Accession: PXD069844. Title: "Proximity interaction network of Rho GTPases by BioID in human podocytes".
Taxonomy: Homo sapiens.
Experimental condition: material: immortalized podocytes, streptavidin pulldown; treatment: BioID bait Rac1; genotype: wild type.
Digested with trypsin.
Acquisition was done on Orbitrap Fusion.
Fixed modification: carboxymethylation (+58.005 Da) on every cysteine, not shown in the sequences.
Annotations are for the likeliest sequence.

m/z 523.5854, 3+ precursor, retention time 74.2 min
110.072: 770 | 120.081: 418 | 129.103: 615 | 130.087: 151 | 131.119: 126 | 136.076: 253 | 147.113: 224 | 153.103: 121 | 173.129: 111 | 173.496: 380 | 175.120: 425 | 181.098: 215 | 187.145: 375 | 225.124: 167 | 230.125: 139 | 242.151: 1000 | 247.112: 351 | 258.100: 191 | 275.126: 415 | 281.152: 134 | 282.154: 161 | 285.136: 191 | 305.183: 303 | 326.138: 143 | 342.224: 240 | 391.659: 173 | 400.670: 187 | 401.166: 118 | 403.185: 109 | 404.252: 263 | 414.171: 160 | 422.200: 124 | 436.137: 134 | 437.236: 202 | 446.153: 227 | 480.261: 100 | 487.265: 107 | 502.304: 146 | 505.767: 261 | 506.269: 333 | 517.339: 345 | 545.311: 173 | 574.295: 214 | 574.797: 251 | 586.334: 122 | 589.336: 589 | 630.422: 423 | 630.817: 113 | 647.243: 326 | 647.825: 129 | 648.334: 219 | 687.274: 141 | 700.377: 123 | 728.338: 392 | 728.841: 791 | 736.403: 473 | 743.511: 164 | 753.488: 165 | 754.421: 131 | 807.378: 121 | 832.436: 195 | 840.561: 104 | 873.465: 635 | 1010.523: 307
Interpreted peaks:
175.120  y1
502.304  y4
589.336  y5
736.403  y6
873.465  y7
437.236  y7++
1010.523  y8
505.767  y8++
574.295  y9++
647.825  y10++
728.338  y11++
247.112  a2
422.200  internal FHH
446.153  internal CFH
110.072  H immonium
120.081  F immonium
506.269  y8++ isotope
574.797  y9++ isotope
Match: ICFHHHFSVVER
Reliability: high
Chemical formula: C71H101N21O18S
Monoisotopic mass: 1567.7354 Da
Mass error: -0.7 ppm
Backbone bonds with an ion: 9 of 11
Protein match: AP-3 complex subunit delta-1 (AP3D1, O14617)
Measured neutral mass: 1567.734 Da
Stretches of unproven order: V9-E11